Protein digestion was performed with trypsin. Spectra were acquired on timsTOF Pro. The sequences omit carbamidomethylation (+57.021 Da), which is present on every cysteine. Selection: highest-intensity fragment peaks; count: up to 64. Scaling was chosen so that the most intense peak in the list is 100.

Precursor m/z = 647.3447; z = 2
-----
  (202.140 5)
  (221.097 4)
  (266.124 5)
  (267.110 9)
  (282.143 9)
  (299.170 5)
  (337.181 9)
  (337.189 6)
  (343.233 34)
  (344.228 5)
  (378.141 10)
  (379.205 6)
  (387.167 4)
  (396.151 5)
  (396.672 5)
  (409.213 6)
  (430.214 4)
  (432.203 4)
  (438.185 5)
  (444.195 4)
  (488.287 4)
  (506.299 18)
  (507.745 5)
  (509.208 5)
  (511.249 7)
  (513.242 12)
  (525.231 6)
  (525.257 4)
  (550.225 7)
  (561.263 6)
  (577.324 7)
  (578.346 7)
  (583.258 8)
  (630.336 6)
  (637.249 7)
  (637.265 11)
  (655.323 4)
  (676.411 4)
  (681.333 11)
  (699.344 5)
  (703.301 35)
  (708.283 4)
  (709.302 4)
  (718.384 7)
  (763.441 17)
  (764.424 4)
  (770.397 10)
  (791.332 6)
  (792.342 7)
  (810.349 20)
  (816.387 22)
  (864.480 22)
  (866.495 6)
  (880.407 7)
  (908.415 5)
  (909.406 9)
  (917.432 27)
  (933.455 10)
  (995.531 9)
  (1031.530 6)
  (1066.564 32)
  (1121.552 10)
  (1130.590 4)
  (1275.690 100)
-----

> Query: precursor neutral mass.
Applying (m/z − 1.00728) × 2 yields 1292.675 Da.

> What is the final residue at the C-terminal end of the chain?
Lysine [K].

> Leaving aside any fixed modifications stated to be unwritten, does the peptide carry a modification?
No, none to report.

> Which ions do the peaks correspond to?
y3 +PVK = 343.23 | y4 +Y = 506.30 | y5 +A = 577.32 | y6 +V = 676.41 | y7 +S = 763.44 | y8 +T = 864.48 | y9 +M = 995.53 | y10 +A = 1066.56 | b3 +QVA = 299.17 | b4 +M = 430.21 | y4-H2O = 488.29 | b3-NH3 = 282.14 | b5-H2O = 513.24 | b7-H2O = 699.34 | b8-H2O = 770.40 | b9-H2O = 933.46

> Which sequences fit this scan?
1. QVAMTSVAYPVK (0.99)
Likely also present: HEEPGSATVLTLGAHMCK (3+, m/z 646.65): b2 = 267.11 | b3 = 396.15 | y3 = 438.19 | b5 = 550.23 | y6 = 703.30 | y7 = 816.39 | b9 = 908.42 | y8 = 917.43